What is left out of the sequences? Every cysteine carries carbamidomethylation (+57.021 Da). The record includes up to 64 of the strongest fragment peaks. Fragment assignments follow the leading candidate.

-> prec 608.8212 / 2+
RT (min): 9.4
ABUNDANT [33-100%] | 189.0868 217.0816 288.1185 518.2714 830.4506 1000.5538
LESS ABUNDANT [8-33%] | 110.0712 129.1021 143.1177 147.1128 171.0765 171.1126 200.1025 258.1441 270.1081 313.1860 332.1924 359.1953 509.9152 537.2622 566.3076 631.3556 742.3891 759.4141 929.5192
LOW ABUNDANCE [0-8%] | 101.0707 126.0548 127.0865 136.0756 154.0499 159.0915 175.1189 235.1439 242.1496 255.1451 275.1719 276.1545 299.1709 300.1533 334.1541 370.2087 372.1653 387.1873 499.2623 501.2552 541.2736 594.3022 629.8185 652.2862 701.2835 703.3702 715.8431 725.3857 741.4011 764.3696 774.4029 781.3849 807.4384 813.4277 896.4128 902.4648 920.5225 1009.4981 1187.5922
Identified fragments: 101.0707 immonium Q, 129.1021 y1-H2O, 143.1177 int(AV-CO), 147.1128 y1, 159.0915 immonium W, 171.1126 int(AV), 189.0868 a2, 200.1025 int(AQ), 217.0816 b2, 242.1496 int(QL), 258.1441 y2-NH3, 270.1081 b3-H2O, 275.1719 y2, 288.1185 b3, 299.1709 int(VAQ), 300.1533 int(EAV), 313.1860 int(AQL), 332.1924 y3, 370.2087 int(AVAQ), 372.1653 int(WGQ), 387.1873 b4, 499.2623 int(AQLW), 518.2714 y4, 631.3556 y5, 742.3891 y6-NH3, 759.4141 y6, 813.4277 y7-NH3, 830.4506 y7, 929.5192 y8, 1000.5538 y9
Rank 1: SEAVAQLWGQK [0.99]
Modified residues: none; Chemical formula: C54H85N15O17; Monoisotopic mass: 1215.6248 Da; Intensity explained: 75%; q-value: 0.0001; Measured neutral mass: 1215.628 Da; Order not fixed by the main ion series: S1-E2

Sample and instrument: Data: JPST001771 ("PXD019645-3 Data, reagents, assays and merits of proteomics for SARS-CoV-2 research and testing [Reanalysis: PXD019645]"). The study provides deep proteomes of cell line models used in SARS-CoV-2 research (Calu-3, Caco-2, ACE2-transfected A549, Vero E6) and follows proteome changes upon SARS-CoV-2 infection of Vero E6 cells. It also builds spectral libraries for DIA and PRM assays of viral proteins. Sample details: material: cells. The protease used was trypsin. Spectra from Orbitrap Fusion Lumos.